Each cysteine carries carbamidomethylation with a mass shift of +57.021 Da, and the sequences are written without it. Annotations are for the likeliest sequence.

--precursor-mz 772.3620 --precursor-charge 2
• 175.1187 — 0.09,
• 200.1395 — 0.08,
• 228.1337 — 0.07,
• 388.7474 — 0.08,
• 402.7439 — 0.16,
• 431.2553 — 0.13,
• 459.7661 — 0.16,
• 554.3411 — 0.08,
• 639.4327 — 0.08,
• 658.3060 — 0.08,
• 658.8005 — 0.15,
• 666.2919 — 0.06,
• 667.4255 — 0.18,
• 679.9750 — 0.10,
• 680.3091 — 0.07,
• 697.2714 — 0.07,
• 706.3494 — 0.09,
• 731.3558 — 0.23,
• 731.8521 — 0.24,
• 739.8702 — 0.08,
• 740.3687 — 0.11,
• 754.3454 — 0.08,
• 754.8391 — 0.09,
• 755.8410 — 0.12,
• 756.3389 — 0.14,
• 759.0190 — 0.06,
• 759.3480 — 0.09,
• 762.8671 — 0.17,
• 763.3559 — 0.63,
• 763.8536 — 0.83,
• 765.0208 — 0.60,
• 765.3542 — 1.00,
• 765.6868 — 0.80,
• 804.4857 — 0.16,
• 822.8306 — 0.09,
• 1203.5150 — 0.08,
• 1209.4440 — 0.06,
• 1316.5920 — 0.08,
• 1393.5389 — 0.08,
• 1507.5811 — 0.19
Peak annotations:
175.1187 → y1
666.2919 → y5
1203.5150 → y10
1316.5920 → y11
658.8005 → y11^2
228.1337 → b2
765.3542 → b7
200.1395 → a2
740.3687 → precursor-64^2
763.3559 → precursor-18^2
763.8536 → precursor-17^2
Sequence: QVLGN[Deamidated]DHLM[Oxidation]SQER (prob. 40%)

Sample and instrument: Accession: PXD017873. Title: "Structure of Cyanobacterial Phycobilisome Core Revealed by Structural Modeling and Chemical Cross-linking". The sample was prepared from Synechocystis sp. PCC 6803 substr. GT-S. Conditions of this sample: treatment: BS3 chemical cross-linking. The digesting enzyme was trypsin. What were the spectra measured on? Q Exactive HF.